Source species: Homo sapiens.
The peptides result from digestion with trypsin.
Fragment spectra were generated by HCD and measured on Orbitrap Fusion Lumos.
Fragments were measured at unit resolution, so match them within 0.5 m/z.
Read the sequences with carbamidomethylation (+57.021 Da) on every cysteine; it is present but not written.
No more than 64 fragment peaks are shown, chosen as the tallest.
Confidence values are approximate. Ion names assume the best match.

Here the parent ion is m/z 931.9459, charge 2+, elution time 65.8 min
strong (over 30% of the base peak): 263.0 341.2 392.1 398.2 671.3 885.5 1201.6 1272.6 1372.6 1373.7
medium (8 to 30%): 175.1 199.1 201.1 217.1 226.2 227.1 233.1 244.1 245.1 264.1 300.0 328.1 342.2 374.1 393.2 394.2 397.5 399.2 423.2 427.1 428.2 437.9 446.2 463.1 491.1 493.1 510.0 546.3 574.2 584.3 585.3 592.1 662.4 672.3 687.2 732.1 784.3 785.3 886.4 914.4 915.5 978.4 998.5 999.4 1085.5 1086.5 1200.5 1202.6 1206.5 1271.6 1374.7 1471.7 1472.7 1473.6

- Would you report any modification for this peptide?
  Yes. Modification entry: oxidation on M1.

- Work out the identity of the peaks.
  226.2	y2-H2O
244.1	y2
263.0	b2
341.2	y3
374.1	b3-H2O
392.1	b3
393.2	b3 M+1
398.2	y4
463.1	a4
491.1	b4
574.2	b5-H2O
584.3	y5
585.3	y5 M+1
592.1	b5
671.3	y6
784.3	y7
885.5	y8
886.4	y8 M+1
978.4	b9
998.5	y9
1085.5	y10
1200.5	y11
1271.6	y12
1372.6	y13
1471.7	y14

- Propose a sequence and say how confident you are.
  M[Oxidation]DEVTADSITLSWGPPK
Confidence: very strong
Also possible: none close

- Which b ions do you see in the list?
  b2, b3, b4, b5 and b9.

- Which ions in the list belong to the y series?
  y2, y3, y4, y5, y6, y7, y8, y9, y10, y11, y12, y13 and y14.